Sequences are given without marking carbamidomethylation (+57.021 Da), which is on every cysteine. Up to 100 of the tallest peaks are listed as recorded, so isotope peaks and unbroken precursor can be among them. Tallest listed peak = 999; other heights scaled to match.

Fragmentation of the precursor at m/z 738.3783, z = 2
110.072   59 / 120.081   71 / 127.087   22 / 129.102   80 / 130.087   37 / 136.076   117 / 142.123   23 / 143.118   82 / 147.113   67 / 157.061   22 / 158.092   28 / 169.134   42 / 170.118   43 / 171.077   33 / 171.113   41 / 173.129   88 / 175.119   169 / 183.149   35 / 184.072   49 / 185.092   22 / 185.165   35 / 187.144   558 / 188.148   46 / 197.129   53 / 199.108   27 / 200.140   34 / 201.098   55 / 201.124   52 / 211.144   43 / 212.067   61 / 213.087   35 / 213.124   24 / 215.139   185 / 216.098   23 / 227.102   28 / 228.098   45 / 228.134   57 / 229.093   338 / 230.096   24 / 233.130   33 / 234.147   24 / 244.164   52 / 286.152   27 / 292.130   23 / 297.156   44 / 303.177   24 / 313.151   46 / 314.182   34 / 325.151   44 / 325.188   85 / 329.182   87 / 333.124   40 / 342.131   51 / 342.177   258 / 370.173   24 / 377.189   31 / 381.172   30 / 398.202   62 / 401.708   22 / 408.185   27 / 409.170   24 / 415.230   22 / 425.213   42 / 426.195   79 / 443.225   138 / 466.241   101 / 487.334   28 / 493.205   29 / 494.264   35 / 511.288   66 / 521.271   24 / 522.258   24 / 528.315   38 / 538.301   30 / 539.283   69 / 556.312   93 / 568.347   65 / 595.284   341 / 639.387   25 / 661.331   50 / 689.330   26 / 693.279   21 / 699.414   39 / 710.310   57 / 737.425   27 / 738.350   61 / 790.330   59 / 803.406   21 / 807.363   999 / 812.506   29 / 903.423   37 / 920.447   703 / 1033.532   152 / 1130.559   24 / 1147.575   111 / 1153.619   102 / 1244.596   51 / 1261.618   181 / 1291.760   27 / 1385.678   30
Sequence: TINNILPDEYQR, 0.60 / TINNLLPDEYQR, 0.40
The sequence fits with Ile and with Leu.
Fragment matches, taking the likeliest candidate:
mz,ion
807.363,y6
920.447,y7
187.144,a2
595.284,y4
229.093,NN internal
342.177,INN internal
215.139,b2
1261.618,y10
175.119,y1
1033.532,y8
443.225,b4
136.076,Y immonium
1147.575,y9
466.241,y3
556.312,b5
329.182,b3
426.195,b4-NH3
539.283,b5-NH3
790.330,y6-NH3
228.134,IN internal
710.310,y5
201.098,NN-CO internal
197.129,b2-H2O
1244.596,y10-NH3
342.131,PDE internal
188.148,a2 iso1
211.144,LP internal
425.213,b4-H2O
528.315,a5
903.423,y7-NH3
213.087,PD internal
183.149,LP-CO internal
200.140,IN-CO internal
538.301,b5-H2O
158.092,y1-NH3
286.152,y2-NH3
303.177,y2
230.096,NN internal iso1
292.130,YQ internal
415.230,a4
185.092,PD-CO internal
693.279,y5-NH3

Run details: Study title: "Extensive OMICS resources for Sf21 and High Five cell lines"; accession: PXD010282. The study's record names Spodoptera frugiperda and Trichoplusia ni. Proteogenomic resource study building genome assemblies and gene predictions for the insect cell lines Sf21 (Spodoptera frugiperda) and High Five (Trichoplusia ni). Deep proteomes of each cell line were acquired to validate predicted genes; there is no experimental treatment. Recorded for this sample: strain: Sf21; material: cells; extract: tryptic peptides, high pH reversed-phase prefractionated; method: MaxQuant Andromeda peak list, HCD FTMS. Proteolysis: trypsin. The software merged each recognised isotope cluster into one peak at charge 1.